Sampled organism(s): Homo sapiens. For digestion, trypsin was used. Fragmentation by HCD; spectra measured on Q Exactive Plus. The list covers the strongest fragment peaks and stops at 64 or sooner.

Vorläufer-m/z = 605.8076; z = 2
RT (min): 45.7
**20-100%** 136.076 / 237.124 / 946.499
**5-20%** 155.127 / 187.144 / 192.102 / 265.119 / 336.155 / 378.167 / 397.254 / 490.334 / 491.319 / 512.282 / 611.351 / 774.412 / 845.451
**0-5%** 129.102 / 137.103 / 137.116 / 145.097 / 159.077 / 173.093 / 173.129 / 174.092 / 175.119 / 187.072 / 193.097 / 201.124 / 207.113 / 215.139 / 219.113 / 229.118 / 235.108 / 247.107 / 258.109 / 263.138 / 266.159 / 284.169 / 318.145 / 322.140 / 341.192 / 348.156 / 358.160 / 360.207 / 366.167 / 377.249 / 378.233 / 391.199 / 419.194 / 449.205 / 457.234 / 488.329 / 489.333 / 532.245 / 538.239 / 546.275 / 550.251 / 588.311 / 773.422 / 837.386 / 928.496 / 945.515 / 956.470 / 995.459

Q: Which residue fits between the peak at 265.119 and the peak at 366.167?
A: Peak-to-peak difference 101.048; matches threonine (T), residue mass 101.048.

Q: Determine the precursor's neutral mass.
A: Computed: 1209.601 Da. Method: (m/z − 1.00728) × 2.

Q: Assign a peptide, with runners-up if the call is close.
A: TYTAYVDLEK[Label:13C(6)15N(2)] [0.99]

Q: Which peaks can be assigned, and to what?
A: 237.124 is a2; 946.499 is y8; 136.076 is immonium Y; 265.119 is b2; 774.412 is y6; 845.451 is y7; 512.282 is y4; 611.351 is y5; 397.254 is y3; 155.127 is y1; 378.167 is internal-YVD; 336.155 is internal-YTA; 348.156 is b3-H2O; 137.116 is y1-H2O; 145.097 is internal-TA-CO; 173.093 is internal-TA; 266.159 is y2-H2O; 284.169 is y2; 419.194 is b4-H2O; 201.124 is internal-DL-CO; 366.167 is b3; 358.160 is internal-DLE; 207.113 is internal-AY-CO; 235.108 is internal-AY; 229.118 is internal-DL; 457.234 is internal-VDLE; 546.275 is y9-H2O++; 449.205 is internal-AYVD; 247.107 is b2-H2O; 928.496 is y8-H2O; 263.138 is internal-YV; 318.145 is internal-YTA-H2O

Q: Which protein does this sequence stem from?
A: Tyrosine--tRNA ligase, cytoplasmic (YARS1, P54577), residues 288 to 297.

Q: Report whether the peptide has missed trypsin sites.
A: None present.

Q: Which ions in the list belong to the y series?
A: y1, y2, y3, y4, y5, y6, y7 and y8.